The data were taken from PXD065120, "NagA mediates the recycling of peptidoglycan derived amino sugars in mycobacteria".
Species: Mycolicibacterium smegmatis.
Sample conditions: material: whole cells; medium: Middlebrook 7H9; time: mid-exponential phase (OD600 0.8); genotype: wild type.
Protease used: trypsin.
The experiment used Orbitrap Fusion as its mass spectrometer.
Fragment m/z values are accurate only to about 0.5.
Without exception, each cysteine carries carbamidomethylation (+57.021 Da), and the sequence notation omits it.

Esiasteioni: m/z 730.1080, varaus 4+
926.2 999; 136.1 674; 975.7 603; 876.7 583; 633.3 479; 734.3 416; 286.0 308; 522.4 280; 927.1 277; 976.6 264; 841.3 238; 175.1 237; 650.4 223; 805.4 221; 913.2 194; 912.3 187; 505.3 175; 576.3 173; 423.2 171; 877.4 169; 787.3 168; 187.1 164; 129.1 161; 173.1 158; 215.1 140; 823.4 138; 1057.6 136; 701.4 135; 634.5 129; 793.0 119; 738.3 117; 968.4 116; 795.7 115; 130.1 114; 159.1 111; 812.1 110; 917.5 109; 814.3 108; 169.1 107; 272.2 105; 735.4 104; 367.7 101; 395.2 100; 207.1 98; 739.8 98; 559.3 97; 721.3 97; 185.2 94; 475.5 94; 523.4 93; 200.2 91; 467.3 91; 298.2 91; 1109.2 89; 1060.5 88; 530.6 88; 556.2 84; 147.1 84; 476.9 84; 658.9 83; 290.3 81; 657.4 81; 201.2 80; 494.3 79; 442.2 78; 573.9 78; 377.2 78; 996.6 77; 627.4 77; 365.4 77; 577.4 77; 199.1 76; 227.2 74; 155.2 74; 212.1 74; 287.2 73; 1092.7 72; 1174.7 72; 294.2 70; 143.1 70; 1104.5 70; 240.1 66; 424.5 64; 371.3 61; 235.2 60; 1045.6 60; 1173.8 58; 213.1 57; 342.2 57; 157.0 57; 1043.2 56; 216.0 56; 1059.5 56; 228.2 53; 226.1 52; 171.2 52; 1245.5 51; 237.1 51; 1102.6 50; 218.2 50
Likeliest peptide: VGEHVQPGELAERYDAVVYATGAQSDR 0.99
Mods: none; Monoisotopic mass: 2916.4002 Da; Intensity explained: 51%; Order not fixed by the main ion series: V1-E3, P7-E9, L10-A16
What each peak is:
175.1: y1
290.3: y2
377.2: y3
505.3: y4
576.3: y5
633.3: y6
734.3: y7
367.7: y7^2
805.4: y8
968.4: y9
286.0: b3
423.2: b4
212.1: b4^2
522.4: b5
650.4: b6
467.3: b9^2
876.7: b16^2
926.2: b17^2
975.7: b18^2
1092.7: b20^2
129.1: a2
494.3: a5
559.3: y5-17 or b11^2
787.3: b8-17 or y8-18
136.1: Y immonium
523.4: b5 iso1
577.4: y5 iso1
634.5: y6 iso1
735.4: y7 iso1